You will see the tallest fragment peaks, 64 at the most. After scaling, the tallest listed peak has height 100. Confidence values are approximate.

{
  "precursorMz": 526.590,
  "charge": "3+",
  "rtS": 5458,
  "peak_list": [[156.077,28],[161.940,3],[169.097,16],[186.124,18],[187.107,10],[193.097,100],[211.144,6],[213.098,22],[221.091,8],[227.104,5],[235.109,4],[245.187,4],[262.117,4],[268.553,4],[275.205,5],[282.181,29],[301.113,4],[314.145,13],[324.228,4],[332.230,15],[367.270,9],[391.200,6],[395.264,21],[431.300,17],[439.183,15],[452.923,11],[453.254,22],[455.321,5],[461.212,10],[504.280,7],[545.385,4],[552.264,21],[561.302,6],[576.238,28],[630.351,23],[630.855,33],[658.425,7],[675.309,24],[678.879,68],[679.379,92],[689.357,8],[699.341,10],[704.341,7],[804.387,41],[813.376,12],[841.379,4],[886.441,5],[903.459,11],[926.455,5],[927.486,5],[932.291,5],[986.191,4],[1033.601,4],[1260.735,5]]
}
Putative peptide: KFDLGQDVVDFTGH
Conf.: 0.99
Mods: none | Elemental formula: C71H104N18O23 | Matched intensity: 24% | Bond coverage: 11 of 13 | Observed mass: 1576.748 Da | Termini: one end was not made by the enzyme | Residues the ladder does not order: K1-D3
Peak assignments:
156.077,y1
213.098,y2
301.113,internal-GQD
314.145,y3
391.200,b3
461.212,y4
504.280,b4
561.302,b5
576.238,y5
675.309,y6
689.357,b6
804.387,b7
903.459,b8

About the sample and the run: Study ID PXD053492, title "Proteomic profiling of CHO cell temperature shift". Sampled organism(s): Cricetulus griseus. The sample was digested using trypsin. The spectra come from Orbitrap Eclipse, and fragmentation was by HCD.